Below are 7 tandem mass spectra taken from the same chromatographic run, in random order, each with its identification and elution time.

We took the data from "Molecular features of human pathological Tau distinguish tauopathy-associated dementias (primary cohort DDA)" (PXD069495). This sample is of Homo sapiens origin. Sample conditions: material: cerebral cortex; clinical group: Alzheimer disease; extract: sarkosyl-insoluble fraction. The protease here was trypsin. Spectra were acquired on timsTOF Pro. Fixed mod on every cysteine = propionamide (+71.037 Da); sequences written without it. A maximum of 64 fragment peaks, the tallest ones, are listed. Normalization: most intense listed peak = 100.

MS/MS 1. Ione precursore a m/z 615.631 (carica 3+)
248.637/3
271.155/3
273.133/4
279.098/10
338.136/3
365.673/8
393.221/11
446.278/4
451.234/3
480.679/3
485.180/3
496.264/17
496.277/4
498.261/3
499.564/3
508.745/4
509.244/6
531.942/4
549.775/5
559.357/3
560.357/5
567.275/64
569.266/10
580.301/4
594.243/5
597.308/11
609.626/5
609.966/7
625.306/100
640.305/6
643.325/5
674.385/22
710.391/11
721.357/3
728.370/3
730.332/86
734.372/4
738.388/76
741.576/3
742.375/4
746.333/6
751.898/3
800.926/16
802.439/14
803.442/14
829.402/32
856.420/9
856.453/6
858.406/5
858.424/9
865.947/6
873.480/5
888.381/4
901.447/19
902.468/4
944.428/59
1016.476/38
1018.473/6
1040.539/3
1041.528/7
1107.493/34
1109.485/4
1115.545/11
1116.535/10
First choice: RNPQELYDVYCFAR - near certain, 99%
Fragment assignments:
248.637/3 [b4²⁺]
271.155/3 [b2]
273.133/4 [?]
279.098/10 [internal YD]
338.136/3 [?]
365.673/8 [y5²⁺]
393.221/11 [y3]
446.278/4 [?]
451.234/3 [b7²⁺]
480.679/3 [?]
485.180/3 [?]
496.264/17 [b4]
496.277/4 [?]
498.261/3 [?]
499.564/3 [?]
508.745/4 [b8²⁺]
509.244/6 [?]
531.942/4 [?]
549.775/5 [b9-NH3²⁺]
559.357/3 [?]
560.357/5 [?]
567.275/64 [y4]
569.266/10 [?]
580.301/4 [?]
594.243/5 [?]
597.308/11 [a5]
609.626/5 [parent-H2O³⁺]
609.966/7 [parent-NH3³⁺]
625.306/100 [b5]
640.305/6 [?]
643.325/5 [?]
674.385/22 [?]
710.391/11 [a6]
721.357/3 [b6-NH3]
728.370/3 [?]
730.332/86 [y5]
734.372/4 [?]
738.388/76 [b6]
741.576/3 [?]
742.375/4 [?]
746.333/6 [internal PQELYD]
751.898/3 [?]
800.926/16 [?]
802.439/14 [?]
803.442/14 [?]
829.402/32 [y6]
856.420/9 [?]
856.453/6 [?]
858.406/5 [?]
858.424/9 [?]
865.947/6 [?]
873.480/5 [?]
888.381/4 [?]
901.447/19 [b7]
902.468/4 [?]
944.428/59 [y7]
1016.476/38 [b8]
1018.473/6 [?]
1040.539/3 [?]
1041.528/7 [?]
1107.493/34 [y8]
1109.485/4 [?]
1115.545/11 [b9]
1116.535/10 [?]
Likely interfering peptide: LEVERDNLAQDLATVR, 3+, precursor 614.66. Ions: y5 559.357, y6 674.385, b6 742.375, y7 802.439, b7 856.420, y8 873.480, b9 1040.539
RT (min): 60.6

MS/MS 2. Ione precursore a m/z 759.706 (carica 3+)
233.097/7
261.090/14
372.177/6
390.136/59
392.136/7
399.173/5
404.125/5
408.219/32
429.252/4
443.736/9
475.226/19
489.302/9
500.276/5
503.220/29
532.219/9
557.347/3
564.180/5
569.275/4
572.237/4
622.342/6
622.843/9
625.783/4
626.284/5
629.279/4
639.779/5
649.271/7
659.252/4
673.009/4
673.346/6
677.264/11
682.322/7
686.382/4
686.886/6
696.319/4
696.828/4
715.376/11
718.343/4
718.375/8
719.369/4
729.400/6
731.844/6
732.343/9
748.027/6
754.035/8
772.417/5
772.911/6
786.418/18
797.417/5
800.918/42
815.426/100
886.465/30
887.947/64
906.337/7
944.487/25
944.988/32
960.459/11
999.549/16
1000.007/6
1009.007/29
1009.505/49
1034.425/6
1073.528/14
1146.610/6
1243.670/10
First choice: MEEICGGDKPFLAPNDLQTK - near certain, 99%
Fragment assignments:
233.097/7 [a2]
261.090/14 [b2]
372.177/6 [internal EEI]
390.136/59 [b3]
392.136/7 [?]
399.173/5 [?]
404.125/5 [internal CGGD]
408.219/32 [y7²⁺]
429.252/4 [internal PFLA]
443.736/9 [y8²⁺]
475.226/19 [a4]
489.302/9 [y4]
500.276/5 [y9²⁺]
503.220/29 [b4]
532.219/9 [?]
557.347/3 [?]
564.180/5 [?]
569.275/4 [?]
572.237/4 [?]
622.342/6 [y11²⁺]
622.843/9 [?]
625.783/4 [?]
626.284/5 [?]
629.279/4 [?]
639.779/5 [b11²⁺]
649.271/7 [a5]
659.252/4 [b5-H2O]
673.009/4 [y18³⁺]
673.346/6 [y18³⁺ isotope]
677.264/11 [b5]
682.322/7 [?]
686.382/4 [y12²⁺]
686.886/6 [y12²⁺ isotope]
696.319/4 [b12²⁺]
696.828/4 [?]
715.376/11 [?]
718.343/4 [?]
718.375/8 [y6]
719.369/4 [?]
729.400/6 [?]
731.844/6 [b13²⁺]
732.343/9 [b13²⁺ isotope]
748.027/6 [?]
754.035/8 [parent-NH3³⁺]
772.417/5 [y14²⁺]
772.911/6 [?]
786.418/18 [?]
797.417/5 [y7-H2O]
800.918/42 [y15²⁺]
815.426/100 [y7]
886.465/30 [y8]
887.947/64 [y16²⁺]
906.337/7 [b8]
944.487/25 [y17²⁺]
944.988/32 [y17²⁺ isotope]
960.459/11 [?]
999.549/16 [y9]
1000.007/6 [y18-H2O²⁺]
1009.007/29 [y18²⁺]
1009.505/49 [y18²⁺ isotope]
1034.425/6 [b9]
1073.528/14 [y19²⁺]
1146.610/6 [y10]
1243.670/10 [y11]
RT (min): 59.4

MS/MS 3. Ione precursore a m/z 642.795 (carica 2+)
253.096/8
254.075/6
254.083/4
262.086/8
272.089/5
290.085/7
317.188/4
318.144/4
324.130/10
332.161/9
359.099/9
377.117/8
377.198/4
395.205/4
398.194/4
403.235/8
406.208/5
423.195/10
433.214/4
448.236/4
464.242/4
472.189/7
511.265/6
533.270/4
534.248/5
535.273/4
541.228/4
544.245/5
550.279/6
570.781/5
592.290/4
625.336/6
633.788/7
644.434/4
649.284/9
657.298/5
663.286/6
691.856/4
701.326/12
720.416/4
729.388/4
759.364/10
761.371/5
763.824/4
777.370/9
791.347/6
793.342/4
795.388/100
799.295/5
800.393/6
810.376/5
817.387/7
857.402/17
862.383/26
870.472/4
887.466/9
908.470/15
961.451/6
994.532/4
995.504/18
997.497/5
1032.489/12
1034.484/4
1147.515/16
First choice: DCSLPYATESK - near certain, 99%
Fragment assignments:
253.096/8 [?]
254.075/6 [?]
254.083/4 [?]
262.086/8 [a2]
272.089/5 [?]
290.085/7 [b2]
317.188/4 [?]
318.144/4 [?]
324.130/10 [?]
332.161/9 [internal PYA]
359.099/9 [b3-H2O]
377.117/8 [b3]
377.198/4 [?]
395.205/4 [?]
398.194/4 [y7²⁺]
403.235/8 [?]
406.208/5 [?]
423.195/10 [?]
433.214/4 [?]
448.236/4 [?]
464.242/4 [y4]
472.189/7 [b4-H2O]
511.265/6 [?]
533.270/4 [?]
534.248/5 [?]
535.273/4 [y5]
541.228/4 [?]
544.245/5 [?]
550.279/6 [?]
570.781/5 [?]
592.290/4 [?]
625.336/6 [?]
633.788/7 [parent-H2O²⁺]
644.434/4 [?]
649.284/9 [internal PYATES]
657.298/5 [?]
663.286/6 [?]
691.856/4 [?]
701.326/12 [?]
720.416/4 [?]
729.388/4 [?]
759.364/10 [?]
761.371/5 [?]
763.824/4 [?]
777.370/9 [y7-H2O]
791.347/6 [?]
793.342/4 [?]
795.388/100 [y7]
799.295/5 [?]
800.393/6 [?]
810.376/5 [?]
817.387/7 [?]
857.402/17 [?]
862.383/26 [?]
870.472/4 [?]
887.466/9 [?]
908.470/15 [y8]
961.451/6 [?]
994.532/4 [?]
995.504/18 [y9]
997.497/5 [?]
1032.489/12 [?]
1034.484/4 [?]
1147.515/16 [?]
RT (min): 36.8

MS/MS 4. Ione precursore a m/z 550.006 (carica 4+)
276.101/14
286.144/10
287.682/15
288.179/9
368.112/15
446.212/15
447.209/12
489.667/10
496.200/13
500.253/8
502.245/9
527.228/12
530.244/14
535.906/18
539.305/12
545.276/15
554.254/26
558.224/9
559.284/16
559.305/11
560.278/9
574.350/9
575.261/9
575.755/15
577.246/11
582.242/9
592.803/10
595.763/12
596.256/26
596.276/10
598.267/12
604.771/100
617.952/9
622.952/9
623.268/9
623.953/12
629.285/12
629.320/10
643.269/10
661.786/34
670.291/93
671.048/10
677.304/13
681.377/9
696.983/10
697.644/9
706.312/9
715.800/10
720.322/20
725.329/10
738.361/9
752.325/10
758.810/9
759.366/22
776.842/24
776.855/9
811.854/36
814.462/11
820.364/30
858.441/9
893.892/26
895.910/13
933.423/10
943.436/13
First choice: AEIPFSNVMTCEDDDKRR - near certain, 99%
Fragment assignments:
276.101/14 [internal TC]
286.144/10 [?]
287.682/15 [?]
288.179/9 [?]
368.112/15 [?]
446.212/15 [?]
447.209/12 [?]
489.667/10 [?]
496.200/13 [?]
500.253/8 [?]
502.245/9 [?]
527.228/12 [?]
530.244/14 [?]
535.906/18 [?]
539.305/12 [?]
545.276/15 [internal PFSNV]
554.254/26 [y8²⁺]
558.224/9 [?]
559.284/16 [?]
559.305/11 [?]
560.278/9 [?]
574.350/9 [y4]
575.261/9 [?]
575.755/15 [?]
577.246/11 [?]
582.242/9 [?]
592.803/10 [?]
595.763/12 [y9-H2O²⁺]
596.256/26 [y9-NH3²⁺]
596.276/10 [y14³⁺]
598.267/12 [?]
604.771/100 [y9²⁺]
617.952/9 [?]
622.952/9 [?]
623.268/9 [?]
623.953/12 [?]
629.285/12 [?]
629.320/10 [?]
643.269/10 [?]
661.786/34 [y10-NH3²⁺]
670.291/93 [y10²⁺]
671.048/10 [?]
677.304/13 [?]
681.377/9 [?]
696.983/10 [?]
697.644/9 [?]
706.312/9 [?]
715.800/10 [?]
720.322/20 [?]
725.329/10 [?]
738.361/9 [?]
752.325/10 [?]
758.810/9 [?]
759.366/22 [b7]
776.842/24 [y12²⁺]
776.855/9 [?]
811.854/36 [y13-NH3²⁺]
814.462/11 [?]
820.364/30 [y13²⁺]
858.441/9 [b8]
893.892/26 [y14²⁺]
895.910/13 [?]
933.423/10 [y7]
943.436/13 [?]
RT (min): 52.5

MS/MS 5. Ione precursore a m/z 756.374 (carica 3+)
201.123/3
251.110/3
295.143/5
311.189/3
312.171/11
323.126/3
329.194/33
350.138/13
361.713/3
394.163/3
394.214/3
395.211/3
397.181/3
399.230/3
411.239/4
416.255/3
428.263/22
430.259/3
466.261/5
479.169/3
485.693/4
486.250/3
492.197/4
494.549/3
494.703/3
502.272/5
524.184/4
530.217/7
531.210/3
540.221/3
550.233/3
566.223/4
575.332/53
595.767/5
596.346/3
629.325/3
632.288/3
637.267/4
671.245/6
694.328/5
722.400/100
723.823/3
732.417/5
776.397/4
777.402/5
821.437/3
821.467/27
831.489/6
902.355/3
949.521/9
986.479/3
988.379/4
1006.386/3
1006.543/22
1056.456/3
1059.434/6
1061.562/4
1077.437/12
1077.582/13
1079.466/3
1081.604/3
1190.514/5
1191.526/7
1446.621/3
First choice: YDAFCFTSALAGQVFFVPGR - near certain, 99%
Fragment assignments:
201.123/3 [?]
251.110/3 [?]
295.143/5 [internal FF]
311.189/3 [?]
312.171/11 [y3-NH3]
323.126/3 [?]
329.194/33 [y3]
350.138/13 [b3]
361.713/3 [?]
394.163/3 [?]
394.214/3 [internal VFF]
395.211/3 [?]
397.181/3 [?]
399.230/3 [?]
411.239/4 [y7²⁺]
416.255/3 [?]
428.263/22 [y4]
430.259/3 [?]
466.261/5 [?]
479.169/3 [?]
485.693/4 [?]
486.250/3 [?]
492.197/4 [?]
494.549/3 [?]
494.703/3 [?]
502.272/5 [?]
524.184/4 [?]
530.217/7 [?]
531.210/3 [?]
540.221/3 [?]
550.233/3 [?]
566.223/4 [?]
575.332/53 [y5]
595.767/5 [?]
596.346/3 [?]
629.325/3 [?]
632.288/3 [?]
637.267/4 [?]
671.245/6 [b5]
694.328/5 [?]
722.400/100 [y6]
723.823/3 [?]
732.417/5 [?]
776.397/4 [?]
777.402/5 [?]
821.437/3 [?]
821.467/27 [y7]
831.489/6 [?]
902.355/3 [?]
949.521/9 [y8]
986.479/3 [y18-NH3²⁺]
988.379/4 [b8-H2O]
1006.386/3 [b8]
1006.543/22 [y9]
1056.456/3 [?]
1059.434/6 [b9-H2O]
1061.562/4 [?]
1077.437/12 [b9]
1077.582/13 [y10]
1079.466/3 [?]
1081.604/3 [?]
1190.514/5 [b10]
1191.526/7 [b10 isotope]
1446.621/3 [b13]
RT (min): 99.9

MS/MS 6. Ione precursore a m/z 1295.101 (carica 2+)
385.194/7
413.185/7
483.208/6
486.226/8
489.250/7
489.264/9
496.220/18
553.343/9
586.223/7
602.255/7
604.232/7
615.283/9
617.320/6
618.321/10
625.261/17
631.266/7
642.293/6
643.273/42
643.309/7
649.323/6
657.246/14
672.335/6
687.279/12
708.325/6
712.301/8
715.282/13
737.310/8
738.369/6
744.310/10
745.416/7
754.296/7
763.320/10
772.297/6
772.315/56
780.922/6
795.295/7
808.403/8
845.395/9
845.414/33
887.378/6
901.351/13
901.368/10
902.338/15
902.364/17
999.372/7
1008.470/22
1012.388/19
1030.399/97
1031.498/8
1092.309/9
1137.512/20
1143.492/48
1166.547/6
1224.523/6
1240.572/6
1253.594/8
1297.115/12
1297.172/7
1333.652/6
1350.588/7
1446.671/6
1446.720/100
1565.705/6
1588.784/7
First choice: (pyro)-QFGPTEEEEIPVLEYPMQQWR - near certain, 99%
Fragment assignments:
385.194/7 [?]
413.185/7 [b4]
483.208/6 [?]
486.226/8 [?]
489.250/7 [y3]
489.264/9 [?]
496.220/18 [b5-H2O]
553.343/9 [?]
586.223/7 [?]
602.255/7 [?]
604.232/7 [?]
615.283/9 [?]
617.320/6 [y4]
618.321/10 [?]
625.261/17 [b6-H2O]
631.266/7 [?]
642.293/6 [?]
643.273/42 [b6]
643.309/7 [?]
649.323/6 [?]
657.246/14 [?]
672.335/6 [?]
687.279/12 [?]
708.325/6 [?]
712.301/8 [?]
715.282/13 [internal PTEEEE]
737.310/8 [?]
738.369/6 [?]
744.310/10 [?]
745.416/7 [?]
754.296/7 [b7-H2O]
763.320/10 [?]
772.297/6 [?]
772.315/56 [b7]
780.922/6 [?]
795.295/7 [?]
808.403/8 [?]
845.395/9 [?]
845.414/33 [y6]
887.378/6 [?]
901.351/13 [b8]
901.368/10 [?]
902.338/15 [?]
902.364/17 [?]
999.372/7 [?]
1008.470/22 [y7]
1012.388/19 [b9-H2O]
1030.399/97 [b9]
1031.498/8 [?]
1092.309/9 [?]
1137.512/20 [y8]
1143.492/48 [b10]
1166.547/6 [?]
1224.523/6 [?]
1240.572/6 [?]
1253.594/8 [?]
1297.115/12 [?]
1297.172/7 [?]
1333.652/6 [?]
1350.588/7 [?]
1446.671/6 [?]
1446.720/100 [y11]
1565.705/6 [?]
1588.784/7 [?]
RT (min): 99.9

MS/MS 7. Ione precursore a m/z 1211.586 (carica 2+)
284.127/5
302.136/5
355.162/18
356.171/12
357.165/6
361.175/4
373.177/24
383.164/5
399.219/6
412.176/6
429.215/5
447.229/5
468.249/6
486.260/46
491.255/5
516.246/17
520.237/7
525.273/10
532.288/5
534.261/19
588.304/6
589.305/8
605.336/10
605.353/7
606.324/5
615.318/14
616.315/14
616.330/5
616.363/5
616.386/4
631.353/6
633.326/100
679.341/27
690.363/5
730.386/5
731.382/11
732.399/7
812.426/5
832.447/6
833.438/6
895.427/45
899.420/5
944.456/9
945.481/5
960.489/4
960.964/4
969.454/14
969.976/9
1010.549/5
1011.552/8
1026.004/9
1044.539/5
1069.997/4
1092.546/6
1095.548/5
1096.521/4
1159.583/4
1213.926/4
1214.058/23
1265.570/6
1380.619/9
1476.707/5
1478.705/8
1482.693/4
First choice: DVSALFPDVVNCMQTDNLELK - near certain, 99%
Fragment assignments:
284.127/5 [b3-H2O]
302.136/5 [b3]
355.162/18 [b4-H2O]
356.171/12 [?]
357.165/6 [?]
361.175/4 [?]
373.177/24 [b4]
383.164/5 [?]
399.219/6 [?]
412.176/6 [?]
429.215/5 [?]
447.229/5 [?]
468.249/6 [b5-H2O]
486.260/46 [b5]
491.255/5 [?]
516.246/17 [?]
520.237/7 [?]
525.273/10 [?]
532.288/5 [?]
534.261/19 [?]
588.304/6 [?]
589.305/8 [?]
605.336/10 [a6]
605.353/7 [?]
606.324/5 [?]
615.318/14 [b6-H2O]
616.315/14 [?]
616.330/5 [?]
616.363/5 [y5]
616.386/4 [?]
631.353/6 [?]
633.326/100 [b6]
679.341/27 [?]
690.363/5 [?]
730.386/5 [b7]
731.382/11 [y6]
732.399/7 [?]
812.426/5 [?]
832.447/6 [y7]
833.438/6 [?]
895.427/45 [y15²⁺]
899.420/5 [?]
944.456/9 [b9]
945.481/5 [?]
960.489/4 [y8]
960.964/4 [?]
969.454/14 [?]
969.976/9 [?]
1010.549/5 [?]
1011.552/8 [?]
1026.004/9 [?]
1044.539/5 [?]
1069.997/4 [?]
1092.546/6 [?]
1095.548/5 [y19-H2O²⁺]
1096.521/4 [?]
1159.583/4 [?]
1213.926/4 [?]
1214.058/23 [?]
1265.570/6 [y10]
1380.619/9 [?]
1476.707/5 [?]
1478.705/8 [y12]
1482.693/4 [?]
RT (min): 97.3